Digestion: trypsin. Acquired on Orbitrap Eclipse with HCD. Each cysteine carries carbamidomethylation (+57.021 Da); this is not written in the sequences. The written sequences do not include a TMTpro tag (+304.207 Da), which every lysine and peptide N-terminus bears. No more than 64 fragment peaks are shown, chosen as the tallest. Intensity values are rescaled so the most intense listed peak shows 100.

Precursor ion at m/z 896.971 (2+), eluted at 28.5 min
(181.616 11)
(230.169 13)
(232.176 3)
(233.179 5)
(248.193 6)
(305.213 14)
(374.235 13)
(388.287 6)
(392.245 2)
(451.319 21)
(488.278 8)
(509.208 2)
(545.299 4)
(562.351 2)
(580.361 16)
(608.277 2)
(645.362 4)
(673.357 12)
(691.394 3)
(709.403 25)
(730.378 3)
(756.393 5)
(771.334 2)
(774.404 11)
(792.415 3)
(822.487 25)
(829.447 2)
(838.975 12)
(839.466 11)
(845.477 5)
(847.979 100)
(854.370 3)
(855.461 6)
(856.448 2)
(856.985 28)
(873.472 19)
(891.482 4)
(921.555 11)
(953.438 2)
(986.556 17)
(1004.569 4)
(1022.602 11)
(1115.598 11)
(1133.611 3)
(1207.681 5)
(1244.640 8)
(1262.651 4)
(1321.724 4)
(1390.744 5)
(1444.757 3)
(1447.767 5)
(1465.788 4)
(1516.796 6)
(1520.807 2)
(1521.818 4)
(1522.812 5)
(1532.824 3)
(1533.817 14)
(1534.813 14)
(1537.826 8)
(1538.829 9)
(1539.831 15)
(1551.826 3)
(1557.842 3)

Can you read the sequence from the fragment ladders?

The precursor at m/z 896.971 with charge 2+ has a neutral mass of 1791.927 Da.

Here is the y series, read from the C-terminus and starting from water plus a proton (19.018):
y1 451.319: +432.301 = K(+304.21)
y2 580.361: +129.042 = E
y3 709.403: +129.042 = E
y4 822.487: +113.084 = L/I
y5 921.555: +99.068 = V
y6 1022.602: +101.047 = T
y8 1207.681: +185.079 = possibly A + N, or G + Q
y9 1321.724: +114.043 = N
Final y -> MH+: 471.21 = S(+79.97) with the terminal +304.21

Together the steps give S[Phospho]N<185.079>TVLEEK, with each open stretch written as its mass. L is written for L/I.

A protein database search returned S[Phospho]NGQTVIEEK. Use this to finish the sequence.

- GQ: calculated 185.080, observed 185.079
Whole peptide: calculated 1791.926 Da, measured 1791.927.

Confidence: 99%
Annotation: 305.213 whole tag; 451.319 y1; 488.278 b2-98; 545.299 b3-98; 562.351 y2-18; 580.361 y2; 673.357 b4-98; 691.394 y3-18; 709.403 y3; 771.334 b4; 774.404 b5-98; 822.487 y4; 847.979 prec-98(2+); 854.370 b5-18; 873.472 b6-98; 921.555 y5; 953.438 b6-18; 986.556 b7-98; 1022.602 y6; 1115.598 b8-98; 1207.681 y8; 1244.640 b9-98; 1321.724 y9